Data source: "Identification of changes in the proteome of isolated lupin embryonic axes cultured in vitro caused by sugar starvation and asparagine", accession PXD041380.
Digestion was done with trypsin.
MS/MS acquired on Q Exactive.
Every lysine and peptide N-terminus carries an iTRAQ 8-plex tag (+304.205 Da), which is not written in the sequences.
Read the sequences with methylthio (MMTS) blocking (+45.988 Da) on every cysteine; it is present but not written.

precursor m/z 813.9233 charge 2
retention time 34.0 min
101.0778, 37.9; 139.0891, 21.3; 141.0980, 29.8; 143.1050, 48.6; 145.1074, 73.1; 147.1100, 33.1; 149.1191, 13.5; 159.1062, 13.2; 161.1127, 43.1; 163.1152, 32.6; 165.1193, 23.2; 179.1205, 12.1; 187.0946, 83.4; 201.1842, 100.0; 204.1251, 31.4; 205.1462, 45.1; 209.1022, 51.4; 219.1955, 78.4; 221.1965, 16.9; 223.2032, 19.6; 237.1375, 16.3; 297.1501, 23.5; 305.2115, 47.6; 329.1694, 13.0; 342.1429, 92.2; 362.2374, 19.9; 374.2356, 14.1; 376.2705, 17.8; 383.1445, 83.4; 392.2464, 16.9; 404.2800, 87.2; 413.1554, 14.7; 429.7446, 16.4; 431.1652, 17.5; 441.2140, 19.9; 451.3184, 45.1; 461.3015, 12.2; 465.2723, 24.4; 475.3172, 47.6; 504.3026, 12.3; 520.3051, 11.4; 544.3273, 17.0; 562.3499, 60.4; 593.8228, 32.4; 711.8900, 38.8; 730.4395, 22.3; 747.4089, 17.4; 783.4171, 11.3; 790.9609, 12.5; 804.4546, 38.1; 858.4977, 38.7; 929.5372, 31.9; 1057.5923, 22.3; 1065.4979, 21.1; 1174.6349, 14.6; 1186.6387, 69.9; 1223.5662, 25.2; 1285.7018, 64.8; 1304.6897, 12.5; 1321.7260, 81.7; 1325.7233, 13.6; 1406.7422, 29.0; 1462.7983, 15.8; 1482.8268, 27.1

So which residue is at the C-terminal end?
Aspartate [D].

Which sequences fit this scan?
#1 VASPAQAQEVHAD	99%

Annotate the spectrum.
342.1429  y3 +HAD
441.2140  y4 +V
1065.4979  y10
1223.5662  y12 +AS
404.2800  b1 +V
475.3172  b2 +A
562.3499  b3 +S
730.4395  b5 +PA
858.4977  b6 +Q
929.5372  b7 +A
1057.5923  b8 +Q
1186.6387  b9 +E
1285.7018  b10 +V
711.8900  b11++ +H
747.4089  b12++ +A
305.2115  cleaved tag

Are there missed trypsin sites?
No missed sites.

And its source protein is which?
Putative triose-phosphate isomerase (Lalb_Chr24g0394141, A0A6A4NG99, Lupinus albus), residues 176 to 188; it is shared, with other genes numbering 1.

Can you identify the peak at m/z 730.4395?
m/z 730.4395 is b5: the first 5 residues (VASPA), charge 1+.

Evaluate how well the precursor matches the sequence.
The calculated m/z comes out at 813.9231, for an error of +0.3 ppm.